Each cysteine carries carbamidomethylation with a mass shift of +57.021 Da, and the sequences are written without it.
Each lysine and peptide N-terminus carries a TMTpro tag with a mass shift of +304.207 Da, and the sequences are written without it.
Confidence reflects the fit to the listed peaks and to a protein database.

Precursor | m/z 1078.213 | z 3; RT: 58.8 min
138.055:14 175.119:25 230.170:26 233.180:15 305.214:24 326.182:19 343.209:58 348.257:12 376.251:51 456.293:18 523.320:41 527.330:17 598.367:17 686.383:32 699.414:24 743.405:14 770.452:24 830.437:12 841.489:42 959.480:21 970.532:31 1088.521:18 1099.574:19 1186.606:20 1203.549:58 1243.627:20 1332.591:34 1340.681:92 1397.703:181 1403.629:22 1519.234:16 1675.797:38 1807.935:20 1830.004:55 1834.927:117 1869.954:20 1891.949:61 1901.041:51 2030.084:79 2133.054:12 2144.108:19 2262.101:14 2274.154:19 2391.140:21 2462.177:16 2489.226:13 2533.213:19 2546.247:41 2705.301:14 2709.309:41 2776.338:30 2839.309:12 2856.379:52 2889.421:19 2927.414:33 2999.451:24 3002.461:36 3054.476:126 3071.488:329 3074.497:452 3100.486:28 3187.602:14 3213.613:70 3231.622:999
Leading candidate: AFYGSEEDEAKGPGSEEAATAALPAR (near certain, 99%)
Mods: only the fixed ones; Elemental formula: C128[13C]14H220N32[15N]4O49; Theoretical neutral mass: 3231.6181 Da; Intensity explained: 29%; Precursor neutral mass: 3231.617 Da
Marked peaks: 175.119: y1, 343.209: y3, 456.293: y4, 527.330: y5, 598.367: y6, 699.414: y7, 770.452: y8, 841.489: y9, 970.532: y10, 1099.574: y11, 1186.606: y12, 1243.627: y13, 1340.681: y14, 1397.703: y15, 1830.004: y16, 1901.041: y17, 2030.084: y18, 2274.154: y20, 376.251: b1, 523.320: b2, 686.383: b3, 743.405: b4, 830.437: b5, 959.480: b6, 1088.521: b7, 1203.549: b8, 1332.591: b9, 1403.629: b10, 326.182: y3-NH3, 348.257: a1, 305.214: intact tag

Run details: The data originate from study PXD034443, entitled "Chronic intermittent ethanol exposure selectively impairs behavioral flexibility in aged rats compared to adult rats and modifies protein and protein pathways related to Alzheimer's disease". Sample origin: Rattus norvegicus. Experimental condition: material: hippocampus; time: aged (70 weeks old at start); tmt mix: ethanol gavage and water gavage rats; fraction: 16. The peptides result from digestion with trypsin. MS used: Q Exactive HF.